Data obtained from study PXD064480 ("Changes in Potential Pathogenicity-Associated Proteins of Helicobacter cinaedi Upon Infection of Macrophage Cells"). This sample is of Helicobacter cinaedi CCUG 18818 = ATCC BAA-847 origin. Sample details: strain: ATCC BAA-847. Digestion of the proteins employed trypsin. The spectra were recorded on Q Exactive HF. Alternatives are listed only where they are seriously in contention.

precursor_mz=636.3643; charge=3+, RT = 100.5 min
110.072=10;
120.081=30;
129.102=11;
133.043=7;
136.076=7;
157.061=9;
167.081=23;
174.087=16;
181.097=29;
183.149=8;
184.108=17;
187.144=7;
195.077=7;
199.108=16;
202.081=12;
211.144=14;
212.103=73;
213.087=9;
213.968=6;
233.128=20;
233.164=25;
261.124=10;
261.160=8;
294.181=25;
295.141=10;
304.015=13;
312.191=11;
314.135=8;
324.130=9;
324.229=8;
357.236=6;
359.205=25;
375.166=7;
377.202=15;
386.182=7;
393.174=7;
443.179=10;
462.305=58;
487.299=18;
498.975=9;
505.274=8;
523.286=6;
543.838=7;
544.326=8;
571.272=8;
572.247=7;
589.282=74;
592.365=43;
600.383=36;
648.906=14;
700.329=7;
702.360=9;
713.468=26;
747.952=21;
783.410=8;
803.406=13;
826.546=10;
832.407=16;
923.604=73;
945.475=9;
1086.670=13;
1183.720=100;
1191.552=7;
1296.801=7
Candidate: NSPNPTLPYPLILKPSR - firm
Mods: none
Calculated mass: 1906.0676 Da
Mass error: +1.8 ppm
Explained intensity: 65%
Backbone bonds with an ion: 11 of 16
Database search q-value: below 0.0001
Protein: D-alanine--D-alanine ligase (ddl, A0AAI8MLW7)
Organism: Helicobacter cinaedi
Precursor neutral mass: 1906.071 Da
Interpreted peaks:
110.072=10 = n/a;
120.081=30 = n/a;
129.102=11 = n/a;
133.043=7 = n/a;
136.076=7 = imm. Y;
157.061=9 = n/a;
167.081=23 = n/a;
174.087=16 = a2;
181.097=29 = internal PT-H2O;
183.149=8 = internal LP-CO;
184.108=17 = internal PN-CO;
187.144=7 = n/a;
195.077=7 = n/a;
199.108=16 = internal PT;
202.081=12 = b2;
211.144=14 = internal LP;
212.103=73 = internal PN;
213.087=9 = n/a;
213.968=6 = n/a;
233.128=20 = internal PY-CO;
233.164=25 = n/a;
261.124=10 = internal PY;
261.160=8 = n/a;
294.181=25 = internal PTL-H2O;
295.141=10 = n/a;
304.015=13 = n/a;
312.191=11 = internal PTL;
314.135=8 = n/a;
324.130=9 = n/a;
324.229=8 = internal PLI;
357.236=6 = y6++;
359.205=25 = y3;
375.166=7 = n/a;
377.202=15 = n/a;
386.182=7 = n/a;
393.174=7 = n/a;
443.179=10 = n/a;
462.305=58 = y8++;
487.299=18 = y4;
498.975=9 = n/a;
505.274=8 = n/a;
523.286=6 = internal PNPTL;
543.838=7 = y9++;
544.326=8 = n/a;
571.272=8 = n/a;
572.247=7 = n/a;
589.282=74 = n/a;
592.365=43 = y10++;
600.383=36 = y5;
648.906=14 = y11++;
700.329=7 = n/a;
702.360=9 = n/a;
713.468=26 = y6;
747.952=21 = y13++;
783.410=8 = n/a;
803.406=13 = b8-H2O;
826.546=10 = y7;
832.407=16 = n/a;
923.604=73 = y8;
945.475=9 = n/a;
1086.670=13 = y9;
1183.720=100 = y10;
1191.552=7 = n/a;
1296.801=7 = y11